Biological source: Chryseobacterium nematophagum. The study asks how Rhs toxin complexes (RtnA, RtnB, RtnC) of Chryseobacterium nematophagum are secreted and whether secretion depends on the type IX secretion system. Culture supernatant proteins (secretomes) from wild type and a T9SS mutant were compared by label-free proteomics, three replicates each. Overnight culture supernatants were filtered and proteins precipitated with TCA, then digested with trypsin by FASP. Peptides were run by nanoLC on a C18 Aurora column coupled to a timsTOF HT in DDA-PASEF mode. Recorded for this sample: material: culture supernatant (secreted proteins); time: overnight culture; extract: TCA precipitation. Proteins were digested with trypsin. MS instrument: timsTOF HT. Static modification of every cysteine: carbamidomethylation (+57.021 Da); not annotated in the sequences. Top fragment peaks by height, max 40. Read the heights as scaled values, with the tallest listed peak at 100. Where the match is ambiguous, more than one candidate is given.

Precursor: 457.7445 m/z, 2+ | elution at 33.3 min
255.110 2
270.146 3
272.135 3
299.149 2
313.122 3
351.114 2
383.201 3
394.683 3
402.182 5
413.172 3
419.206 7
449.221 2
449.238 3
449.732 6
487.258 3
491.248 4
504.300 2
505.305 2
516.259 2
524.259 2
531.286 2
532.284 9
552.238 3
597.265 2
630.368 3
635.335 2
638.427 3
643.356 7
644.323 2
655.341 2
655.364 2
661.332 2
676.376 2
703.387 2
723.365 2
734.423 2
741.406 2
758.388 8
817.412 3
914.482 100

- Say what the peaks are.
  - y(3), 383.201
- y(5), 643.356
- y(6), 758.388
- b(2), 272.135
- b(3), 419.206
- b(4), 532.284
- b(2)-NH3, 255.110
- b(3)-NH3, 402.182
- b(6)-H2O, 741.406
- p-NH3 2+, 449.238
- p, 914.482

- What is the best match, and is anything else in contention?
    RDFLLNH, probability 0.95

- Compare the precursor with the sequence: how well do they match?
  The computed m/z is 457.7458; the error is therefore -2.8 ppm.

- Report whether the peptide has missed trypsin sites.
  Yes, 1; the enzyme did not cut after R1.

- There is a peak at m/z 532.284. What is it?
  The ion observed at m/z 532.284 is b(4). It represents the first 4 residues (RDFL), charge 1+.